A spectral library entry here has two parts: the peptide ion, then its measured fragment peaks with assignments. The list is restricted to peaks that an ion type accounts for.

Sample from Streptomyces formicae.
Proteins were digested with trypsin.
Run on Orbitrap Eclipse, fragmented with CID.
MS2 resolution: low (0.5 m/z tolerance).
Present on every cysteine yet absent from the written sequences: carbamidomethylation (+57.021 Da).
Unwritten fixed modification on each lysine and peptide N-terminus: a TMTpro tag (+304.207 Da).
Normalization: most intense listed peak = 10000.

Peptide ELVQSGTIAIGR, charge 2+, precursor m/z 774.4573
1374.7 571 (b11 M+1);
1373.7 1824 (b11);
1316.8 2379 (b10);
1203.6 3089 (b9);
1132.6 2829 (b8);
1114.6 10000 (y11);
1019.5 1457 (b7);
1001.5 7414 (y10);
903.4 798 (y9 M+1);
902.5 8793 (y9);
885.4 1070 (y9-NH3);
861.5 1164 (b5);
765.4 3862 (parent-H2O++);
687.6 1546 (y7);
646.4 7410 (b3);
630.3 622 (y6);
618.3 939 (a3);
557.8 2888 (y11++);
547.4 5786 (b2);
519.4 957 (a2);
501.3 1437 (y10++);
434.2 5914 (b1);
416.3 1678 (y4);
406.3 668 (a1)
Probability correct: 99%

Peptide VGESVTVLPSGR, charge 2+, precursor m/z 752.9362
1330.6 1382 (b11);
1102.6 1983 (y11 M+1);
1101.6 10000 (y11);
1090.4 1089 (b8 M+1);
1089.6 6942 (b8);
976.6 3026 (b7);
958.5 1527 (b7-H2O);
915.5 4706 (y9);
877.5 1213 (b6);
828.5 1132 (y8);
744.0 7081 (parent-H2O++);
729.4 2973 (y7);
590.3 3429 (b3);
529.3 2403 (y5);
416.2 3716 (y4);
404.3 3475 (b1);
399.2 1265 (y4-NH3);
376.2 1431 (a1)
Probability correct: 99%

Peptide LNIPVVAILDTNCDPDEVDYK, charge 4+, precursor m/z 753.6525
1237.9 538 (b9);
1200.0 839 (b19++);
1124.7 754 (b8);
1093.0 1342 (b17++);
1083.5 731 (b17-H2O++);
1011.6 941 (b7);
944.3 779 (y13++);
940.6 751 (b6);
922.0 829 (b14++);
912.9 919 (b14-H2O++);
887.8 1597 (y12++);
864.4 1653 (b13++);
841.5 754 (b5);
830.4 933 (y11++);
828.5 507 (y4);
779.8 527 (y10++);
730.4 2238 (y3 M+1);
729.2 10000 (y3);
727.4 1802 (b11++);
722.9 2124 (y9++);
711.4 900 (y3-H2O);
646.4 496 (b3 M+1);
645.5 1328 (b3);
642.8 560 (y8++);
619.4 3521 (b9++);
615.4 1244 (y2 M+1);
614.4 5220 (y2);
585.3 784 (y7++);
562.8 4026 (b8++);
506.3 3518 (b7++);
452.3 1044 (y1 M+1);
451.3 6631 (y1);
414.7 514 (y4++)
Probability correct: 99%

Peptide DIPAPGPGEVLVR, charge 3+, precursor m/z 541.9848
924.6 306 (y9 M+1);
923.5 950 (y9);
855.5 300 (b6);
826.5 243 (y8);
770.4 194 (y7 M+1);
769.5 705 (y7);
702.5 1033 (b4 M+1);
701.4 5205 (b4);
683.4 205 (b4-H2O);
675.9 206 (b11++);
534.3 149 (b2 M+1);
533.3 1024 (b2);
462.3 10000 (y9++);
428.3 534 (b6++);
385.2 740 (y7++);
336.7 217 (y6++)
Probability correct: 99%